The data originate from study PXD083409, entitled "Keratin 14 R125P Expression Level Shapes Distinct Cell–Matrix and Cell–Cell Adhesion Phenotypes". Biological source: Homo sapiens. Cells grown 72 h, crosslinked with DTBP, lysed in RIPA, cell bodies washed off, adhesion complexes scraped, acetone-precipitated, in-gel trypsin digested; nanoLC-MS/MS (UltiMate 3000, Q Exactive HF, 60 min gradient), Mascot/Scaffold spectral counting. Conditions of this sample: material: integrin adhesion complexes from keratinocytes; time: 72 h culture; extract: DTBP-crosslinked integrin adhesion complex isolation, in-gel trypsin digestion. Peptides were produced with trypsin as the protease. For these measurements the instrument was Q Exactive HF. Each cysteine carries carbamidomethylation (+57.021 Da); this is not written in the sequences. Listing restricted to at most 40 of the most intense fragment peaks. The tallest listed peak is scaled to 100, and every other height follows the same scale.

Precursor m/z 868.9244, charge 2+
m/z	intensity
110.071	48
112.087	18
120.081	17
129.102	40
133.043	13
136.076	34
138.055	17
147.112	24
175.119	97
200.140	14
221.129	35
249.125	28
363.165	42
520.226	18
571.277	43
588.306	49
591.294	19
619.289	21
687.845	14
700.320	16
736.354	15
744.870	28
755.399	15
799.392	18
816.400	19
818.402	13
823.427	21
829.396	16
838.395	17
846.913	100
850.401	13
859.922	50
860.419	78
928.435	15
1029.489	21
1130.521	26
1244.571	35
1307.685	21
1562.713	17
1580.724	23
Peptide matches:
1. TFNLNTTEVEPCRR (prob. 0.90)
Mods: only the fixed ones | Calculated mass: 1735.8312 Da | Precursor mass error: +1.8 ppm | Intensity explained: 59% | Backbone bonds with an ion: 5 of 13 | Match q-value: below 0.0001 | From protein: Laminin subunit alpha-3 (LAMA3, Q16787) | Position in protein: 2580-2593 | Taxon: Homo sapiens | Neutral mass: 1735.834 Da | Residues whose order the peaks leave open: L4-E10, P11-R13
Assigned peaks: 175.119: y1; 588.306: y4; 687.845: y11^2+; 744.870: y12^2+; 818.402: y13^2+; 249.125: b2; 363.165: b3; 1562.713: b13; 571.277: y4-17; 700.320: y5-17; 799.392: y6-17; 928.435: y7-17; 1029.489: y8-17; 1130.521: y9-17; 1244.571: y10-17; 736.354: y12-17^2+; 221.129: a2; 859.922: precursor-18^2+; 860.419: precursor-17^2+; 112.087: immonium R-17; 120.081: immonium F; 133.043: immonium C(cam)